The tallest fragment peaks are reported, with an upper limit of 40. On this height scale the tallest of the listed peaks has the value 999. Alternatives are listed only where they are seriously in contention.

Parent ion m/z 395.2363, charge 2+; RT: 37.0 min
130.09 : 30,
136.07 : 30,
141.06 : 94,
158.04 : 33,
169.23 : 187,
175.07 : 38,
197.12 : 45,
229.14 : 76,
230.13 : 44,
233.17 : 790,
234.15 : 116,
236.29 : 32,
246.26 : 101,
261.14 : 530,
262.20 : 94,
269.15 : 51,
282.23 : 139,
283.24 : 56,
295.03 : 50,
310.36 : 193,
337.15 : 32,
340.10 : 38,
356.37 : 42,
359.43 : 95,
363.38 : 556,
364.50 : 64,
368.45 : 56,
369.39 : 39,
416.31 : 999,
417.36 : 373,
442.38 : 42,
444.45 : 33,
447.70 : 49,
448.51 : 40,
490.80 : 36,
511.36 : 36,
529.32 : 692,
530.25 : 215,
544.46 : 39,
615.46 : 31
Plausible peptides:
1. M(ox)LIGLAR [confident, 99%]
Modifications: oxidation on M1 | Elemental formula: C34H64N10O9S | Error: +0.3 ppm | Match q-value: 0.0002
Annotation:
130.09 : 30 [?],
136.07 : 30 [?],
141.06 : 94 [?],
158.04 : 33 [y1-NH3],
169.23 : 187 [?],
175.07 : 38 [y1],
197.12 : 45 [?],
229.14 : 76 [y2-NH3],
230.13 : 44 [?],
233.17 : 790 [a2],
234.15 : 116 [?],
236.29 : 32 [?],
246.26 : 101 [y2],
261.14 : 530 [b2],
262.20 : 94 [?],
269.15 : 51 [?],
282.23 : 139 [?],
283.24 : 56 [?],
295.03 : 50 [?],
310.36 : 193 [?],
337.15 : 32 [?],
340.10 : 38 [?],
356.37 : 42 [b3-H2O],
359.43 : 95 [y3],
363.38 : 556 [?],
364.50 : 64 [?],
368.45 : 56 [?],
369.39 : 39 [?],
416.31 : 999 [y4],
417.36 : 373 [y4 13C],
442.38 : 42 [?],
444.45 : 33 [?],
447.70 : 49 [?],
448.51 : 40 [?],
490.80 : 36 [?],
511.36 : 36 [?],
529.32 : 692 [y5],
530.25 : 215 [y5 13C],
544.46 : 39 [b5],
615.46 : 31 [b6]

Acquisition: The sample was sourced from Sus scrofa domesticus. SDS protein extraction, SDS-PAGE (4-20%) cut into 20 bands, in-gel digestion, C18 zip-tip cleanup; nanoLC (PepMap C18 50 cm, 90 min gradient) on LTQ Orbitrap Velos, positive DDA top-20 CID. Conditions of this sample: strain: Pietrain; material: epididymal spermatozoa; health: mature fertile; fraction: gel band 19; extract: SDS extraction, SDS-PAGE in-gel tryptic digest. Digestion protease: trypsin. The instrument was LTQ Orbitrap Velos, and the fragmentation method was CID. Low-resolution MS/MS; allow 0.5 m/z on fragment masses.